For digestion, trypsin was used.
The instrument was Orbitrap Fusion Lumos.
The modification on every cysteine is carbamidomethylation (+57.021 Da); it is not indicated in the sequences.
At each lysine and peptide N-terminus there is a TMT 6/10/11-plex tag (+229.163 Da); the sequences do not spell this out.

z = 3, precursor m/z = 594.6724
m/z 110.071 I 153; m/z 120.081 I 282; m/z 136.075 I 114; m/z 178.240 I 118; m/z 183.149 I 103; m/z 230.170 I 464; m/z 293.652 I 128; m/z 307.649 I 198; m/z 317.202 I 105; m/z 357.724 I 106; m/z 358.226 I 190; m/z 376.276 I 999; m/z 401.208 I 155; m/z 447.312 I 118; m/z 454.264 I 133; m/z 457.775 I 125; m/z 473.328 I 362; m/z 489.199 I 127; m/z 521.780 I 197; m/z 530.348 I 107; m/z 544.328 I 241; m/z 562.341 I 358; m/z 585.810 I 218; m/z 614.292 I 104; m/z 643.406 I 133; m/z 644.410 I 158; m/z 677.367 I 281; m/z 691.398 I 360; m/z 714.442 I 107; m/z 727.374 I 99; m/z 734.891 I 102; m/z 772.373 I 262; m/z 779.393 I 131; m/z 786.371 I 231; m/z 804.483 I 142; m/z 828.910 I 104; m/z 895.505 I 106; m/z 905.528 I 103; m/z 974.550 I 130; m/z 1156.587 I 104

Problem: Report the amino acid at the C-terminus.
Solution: K, that is, lysine.

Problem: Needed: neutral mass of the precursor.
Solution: It is 1780.995 Da, since (m/z − 1.00728) × 3 gives that value.

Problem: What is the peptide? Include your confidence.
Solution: VQSFLTSLDGEK
Assignment confidence: almost certain, 99%

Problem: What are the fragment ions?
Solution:
- immonium F, 120.081
- tag ion, 230.170
- y1, 376.276
- b3, 544.328
- y3, 562.341
- y4, 677.367
- b4, 691.398
- b5, 804.483
- b6, 905.528
- b7-H2O, 974.550

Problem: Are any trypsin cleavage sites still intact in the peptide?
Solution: No, none.